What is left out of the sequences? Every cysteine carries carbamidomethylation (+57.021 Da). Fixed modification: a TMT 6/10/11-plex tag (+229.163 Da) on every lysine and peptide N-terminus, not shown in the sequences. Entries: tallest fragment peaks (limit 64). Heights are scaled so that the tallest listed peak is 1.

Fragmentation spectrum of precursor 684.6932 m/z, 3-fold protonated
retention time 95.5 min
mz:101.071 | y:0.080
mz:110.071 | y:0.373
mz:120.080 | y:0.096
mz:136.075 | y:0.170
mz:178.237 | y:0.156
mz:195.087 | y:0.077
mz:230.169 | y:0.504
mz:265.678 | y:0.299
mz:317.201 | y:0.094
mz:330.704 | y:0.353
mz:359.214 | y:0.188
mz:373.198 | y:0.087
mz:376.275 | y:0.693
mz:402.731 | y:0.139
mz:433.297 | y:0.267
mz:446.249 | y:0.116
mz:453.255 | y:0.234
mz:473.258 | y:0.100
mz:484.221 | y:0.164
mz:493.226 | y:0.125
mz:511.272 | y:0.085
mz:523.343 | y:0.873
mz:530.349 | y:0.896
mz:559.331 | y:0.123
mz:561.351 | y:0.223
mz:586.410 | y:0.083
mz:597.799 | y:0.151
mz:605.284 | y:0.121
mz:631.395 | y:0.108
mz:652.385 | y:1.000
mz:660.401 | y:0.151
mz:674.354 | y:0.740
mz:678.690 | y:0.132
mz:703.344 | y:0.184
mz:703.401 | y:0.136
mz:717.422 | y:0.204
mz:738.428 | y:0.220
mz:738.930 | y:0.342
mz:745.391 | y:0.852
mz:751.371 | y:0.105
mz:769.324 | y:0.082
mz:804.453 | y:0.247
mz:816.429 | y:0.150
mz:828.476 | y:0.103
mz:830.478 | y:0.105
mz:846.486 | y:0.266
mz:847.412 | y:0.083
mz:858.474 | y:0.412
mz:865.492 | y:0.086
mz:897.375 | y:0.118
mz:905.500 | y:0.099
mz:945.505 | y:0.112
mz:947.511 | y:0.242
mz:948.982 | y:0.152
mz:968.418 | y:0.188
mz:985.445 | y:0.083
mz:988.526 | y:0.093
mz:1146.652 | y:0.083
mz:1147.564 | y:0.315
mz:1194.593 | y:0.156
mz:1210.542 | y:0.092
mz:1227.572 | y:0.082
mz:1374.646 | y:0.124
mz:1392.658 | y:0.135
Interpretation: SLEDALSSDTSGHFK (99%)
Theoretical neutral mass: 2051.0577 Da; Precursor error: +0.0 ppm; Share of listed intensity explained: 52%; Species: Felis catus; Order not fixed by the main ion series: L2-E3, S8-D9
Identified fragments: {"110.071": "imm(H)", "120.080": "imm(F)", "195.087": "int GH", "230.169": "tag ion", "317.201": "b1+", "330.704": "y3++", "359.214": "y4++", "376.275": "y1+", "402.731": "y5++", "453.255": "y6++", "523.343": "y2+", "559.331": "b3+", "597.799": "y9++", "660.401": "y3+", "674.354": "b4+", "678.690": "parent-H2O+++", "717.422": "y4+", "745.391": "b5+", "804.453": "y5+", "830.478": "a6+", "858.474": "b6+", "905.500": "y6+", "945.505": "b7+", "1147.564": "b9+", "1194.593": "y9+", "1374.646": "b12-H2O+", "1392.658": "b12+"}

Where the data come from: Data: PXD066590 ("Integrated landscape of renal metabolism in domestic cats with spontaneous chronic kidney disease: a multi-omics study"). Sample source (organism): Felis catus. enzyme=trypsin. Which instrument? Orbitrap Fusion Lumos.